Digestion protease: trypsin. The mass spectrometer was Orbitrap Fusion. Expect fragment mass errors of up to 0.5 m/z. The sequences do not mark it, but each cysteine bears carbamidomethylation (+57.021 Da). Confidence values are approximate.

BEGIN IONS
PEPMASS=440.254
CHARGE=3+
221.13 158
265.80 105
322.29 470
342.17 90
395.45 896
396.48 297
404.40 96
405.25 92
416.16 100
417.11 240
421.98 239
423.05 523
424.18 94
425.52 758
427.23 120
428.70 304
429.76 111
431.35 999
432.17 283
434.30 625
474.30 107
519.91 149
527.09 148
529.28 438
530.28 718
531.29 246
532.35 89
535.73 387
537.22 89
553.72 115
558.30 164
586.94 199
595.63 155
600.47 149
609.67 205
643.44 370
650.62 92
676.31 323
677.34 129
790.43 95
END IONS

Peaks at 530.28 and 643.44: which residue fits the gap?
The gap equals 113.16 and corresponds to leucine or isoleucine (L/I), which has a residue mass of 113.08.

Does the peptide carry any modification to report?
Negative.

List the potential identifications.
RSDGIFIINVGK (0.99)

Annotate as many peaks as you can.
- y(6)++, 322.29
- b(7)++, 395.45
- b(4), 416.16
- y(4), 417.11
- parent-H2O+++, 434.30
- b(5), 529.28
- y(5), 530.28
- y(5) iso1, 531.29
- b(10)++, 558.30
- b(11)++, 586.94
- y(6), 643.44
- b(6), 676.31
- b(6) iso1, 677.34
- y(7), 790.43

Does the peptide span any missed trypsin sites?
1; cleavage was missed after R1.